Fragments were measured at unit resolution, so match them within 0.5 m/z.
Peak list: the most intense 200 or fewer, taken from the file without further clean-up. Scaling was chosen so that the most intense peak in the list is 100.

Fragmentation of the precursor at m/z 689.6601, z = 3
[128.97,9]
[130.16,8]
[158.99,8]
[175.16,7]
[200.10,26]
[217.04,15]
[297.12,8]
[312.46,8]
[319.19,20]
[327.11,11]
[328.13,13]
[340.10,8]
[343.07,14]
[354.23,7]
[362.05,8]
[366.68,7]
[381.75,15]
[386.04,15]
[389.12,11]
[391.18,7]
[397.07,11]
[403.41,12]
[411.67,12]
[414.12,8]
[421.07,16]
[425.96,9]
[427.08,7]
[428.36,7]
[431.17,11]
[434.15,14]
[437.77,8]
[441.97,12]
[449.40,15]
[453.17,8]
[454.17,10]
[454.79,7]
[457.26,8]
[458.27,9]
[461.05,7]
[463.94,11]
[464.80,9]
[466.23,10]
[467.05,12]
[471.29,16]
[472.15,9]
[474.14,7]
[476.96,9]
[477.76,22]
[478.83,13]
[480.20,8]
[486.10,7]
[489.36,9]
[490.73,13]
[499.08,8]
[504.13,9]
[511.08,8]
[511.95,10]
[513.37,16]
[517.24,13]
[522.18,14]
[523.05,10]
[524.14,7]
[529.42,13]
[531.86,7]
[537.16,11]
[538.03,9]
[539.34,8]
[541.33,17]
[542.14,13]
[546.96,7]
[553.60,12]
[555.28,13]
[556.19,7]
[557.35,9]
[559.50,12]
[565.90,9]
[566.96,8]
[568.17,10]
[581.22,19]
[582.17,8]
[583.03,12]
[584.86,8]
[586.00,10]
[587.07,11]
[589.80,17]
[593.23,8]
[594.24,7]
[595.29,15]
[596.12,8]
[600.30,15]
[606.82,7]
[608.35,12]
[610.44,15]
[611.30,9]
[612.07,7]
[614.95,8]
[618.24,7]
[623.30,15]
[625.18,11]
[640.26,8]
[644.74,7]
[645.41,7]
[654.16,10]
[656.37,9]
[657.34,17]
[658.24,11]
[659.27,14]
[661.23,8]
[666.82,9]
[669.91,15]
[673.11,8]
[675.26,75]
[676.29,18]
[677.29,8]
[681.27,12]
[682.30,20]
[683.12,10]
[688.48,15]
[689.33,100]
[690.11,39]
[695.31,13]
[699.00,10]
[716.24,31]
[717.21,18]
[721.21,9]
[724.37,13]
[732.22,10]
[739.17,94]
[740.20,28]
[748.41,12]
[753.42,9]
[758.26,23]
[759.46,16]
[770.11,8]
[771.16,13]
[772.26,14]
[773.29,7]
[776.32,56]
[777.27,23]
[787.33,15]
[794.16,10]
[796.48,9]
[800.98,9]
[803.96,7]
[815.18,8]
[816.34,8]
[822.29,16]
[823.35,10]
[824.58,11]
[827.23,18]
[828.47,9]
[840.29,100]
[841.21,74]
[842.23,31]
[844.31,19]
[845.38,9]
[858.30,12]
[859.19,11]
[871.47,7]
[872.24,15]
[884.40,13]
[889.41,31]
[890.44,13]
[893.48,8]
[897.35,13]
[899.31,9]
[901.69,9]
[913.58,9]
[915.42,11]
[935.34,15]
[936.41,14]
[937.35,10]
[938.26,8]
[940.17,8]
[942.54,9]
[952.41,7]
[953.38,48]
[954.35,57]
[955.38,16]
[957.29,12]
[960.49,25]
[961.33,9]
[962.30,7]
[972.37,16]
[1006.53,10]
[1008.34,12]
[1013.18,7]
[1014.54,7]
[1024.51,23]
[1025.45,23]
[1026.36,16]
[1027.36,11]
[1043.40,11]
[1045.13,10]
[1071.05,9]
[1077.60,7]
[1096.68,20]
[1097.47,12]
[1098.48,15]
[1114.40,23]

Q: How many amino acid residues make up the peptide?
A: Residue count: 22.

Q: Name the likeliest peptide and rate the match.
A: GAAQGGLDTSNAALTGTM(ox)DTAK
Est. probability: 99%

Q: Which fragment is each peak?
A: 319.19 = y3, 434.15 = y4, 581.22 = y5, 682.30 = y6, 739.17 = y7, 840.29 = y8, 953.38 = y9, 1024.51 = y10, 200.10 = b3, 328.13 = b4, 555.28 = b7, 858.30 = b10, 972.37 = b11, 1043.40 = b12, 522.18 = b12(2+), 1114.40 = b13, 954.35 = b11-H2O, 582.17 = y5 M+1, 683.12 = y6 M+1, 740.20 = y7 M+1, 955.38 = b11-H2O M+1

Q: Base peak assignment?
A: mz=840.29; ion=y8; description=the last 8 residues (TGTMDTAK), charge 1+